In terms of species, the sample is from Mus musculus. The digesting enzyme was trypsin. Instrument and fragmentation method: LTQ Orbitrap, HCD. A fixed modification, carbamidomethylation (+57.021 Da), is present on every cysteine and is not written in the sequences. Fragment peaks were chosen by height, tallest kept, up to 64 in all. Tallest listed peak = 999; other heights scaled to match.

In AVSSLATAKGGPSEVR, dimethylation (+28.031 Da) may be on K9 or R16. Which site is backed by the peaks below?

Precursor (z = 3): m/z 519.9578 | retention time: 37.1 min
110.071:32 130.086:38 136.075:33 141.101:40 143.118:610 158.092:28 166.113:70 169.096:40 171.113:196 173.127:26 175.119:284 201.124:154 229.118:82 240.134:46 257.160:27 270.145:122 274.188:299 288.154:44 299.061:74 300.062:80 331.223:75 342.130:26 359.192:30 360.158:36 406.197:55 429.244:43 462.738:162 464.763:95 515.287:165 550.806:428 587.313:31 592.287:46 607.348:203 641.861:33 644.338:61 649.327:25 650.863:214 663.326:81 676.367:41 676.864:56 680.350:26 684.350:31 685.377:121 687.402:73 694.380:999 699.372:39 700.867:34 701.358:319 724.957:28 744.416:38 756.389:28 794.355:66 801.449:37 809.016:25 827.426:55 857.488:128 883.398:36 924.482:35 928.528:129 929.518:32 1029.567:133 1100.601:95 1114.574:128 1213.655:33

AVSSLATAK[Dimethyl]GGPSEVR, modified at K9. The evidence from y(1) at 175.119, y(2) at 274.188 and y(7) at 701.358 fits K9 and not R16.

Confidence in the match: 0.90
Peak labels: 694.380: y(14)++, 143.118: a(2), 550.806: y(11)++, 701.358: y(7), 274.188: y(2), 175.119: y(1), 650.863: y(13)++, 607.348: y(12)++, 171.113: b(2), 515.287: y(10)++, 201.124: internal SL, 1029.567: y(10), 928.528: y(9), 857.488: y(8), 270.145: internal SSL-H2O, 685.377: y(14)-H2O++, 1100.601: y(11), 464.763: y(9)++, 229.118: internal EV, 644.338: y(6), 240.134: b(3)-H2O, 288.154: internal SSL, 429.244: y(8)++, 641.861: y(13)-H2O++, 587.313: y(5), 359.192: internal SSLA, 158.092: y(1)-NH3, 257.160: y(2)-NH3, 173.127: internal SL-CO